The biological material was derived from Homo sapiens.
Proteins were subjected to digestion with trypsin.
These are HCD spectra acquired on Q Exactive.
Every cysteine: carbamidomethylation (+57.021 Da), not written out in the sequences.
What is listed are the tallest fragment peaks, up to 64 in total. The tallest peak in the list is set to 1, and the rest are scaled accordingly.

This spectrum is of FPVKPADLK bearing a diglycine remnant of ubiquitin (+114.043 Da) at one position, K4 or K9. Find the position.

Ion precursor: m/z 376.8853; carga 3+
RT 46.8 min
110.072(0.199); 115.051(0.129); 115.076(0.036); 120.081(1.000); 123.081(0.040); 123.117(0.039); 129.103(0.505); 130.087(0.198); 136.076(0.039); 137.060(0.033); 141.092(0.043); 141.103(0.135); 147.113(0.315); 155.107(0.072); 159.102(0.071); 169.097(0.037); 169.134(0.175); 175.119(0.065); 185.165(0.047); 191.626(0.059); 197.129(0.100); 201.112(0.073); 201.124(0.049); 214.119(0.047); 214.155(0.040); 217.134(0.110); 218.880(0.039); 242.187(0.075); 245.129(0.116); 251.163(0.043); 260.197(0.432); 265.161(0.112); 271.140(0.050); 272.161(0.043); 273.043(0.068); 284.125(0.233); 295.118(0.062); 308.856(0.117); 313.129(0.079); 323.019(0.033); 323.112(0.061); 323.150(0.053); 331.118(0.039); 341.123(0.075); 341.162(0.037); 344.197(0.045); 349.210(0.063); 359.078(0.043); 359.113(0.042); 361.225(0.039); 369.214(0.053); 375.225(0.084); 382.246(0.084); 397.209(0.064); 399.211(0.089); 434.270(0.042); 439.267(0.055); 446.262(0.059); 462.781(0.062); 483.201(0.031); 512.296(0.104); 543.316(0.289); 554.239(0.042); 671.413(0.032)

A modification at K4 accounts for y1 at 147.113, y2 at 260.197 and y5 at 543.316, whereas one at K9 does not. Result: site K4, FPVK(gg)PADLK.

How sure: very high, 99%
Fragment annotation:
m/z 120.081: imm(F)
m/z 129.103: y1-H2O
m/z 130.087: y1-NH3
m/z 147.113: y1
m/z 217.134: a2
m/z 242.187: y2-H2O
m/z 245.129: b2
m/z 260.197: y2
m/z 272.161: y5 2+
m/z 284.125: internal-PAD
m/z 344.197: b3
m/z 375.225: y3
m/z 397.209: internal-PADL
m/z 439.267: internal-PVK(gg)
m/z 446.262: y4
m/z 543.316: y5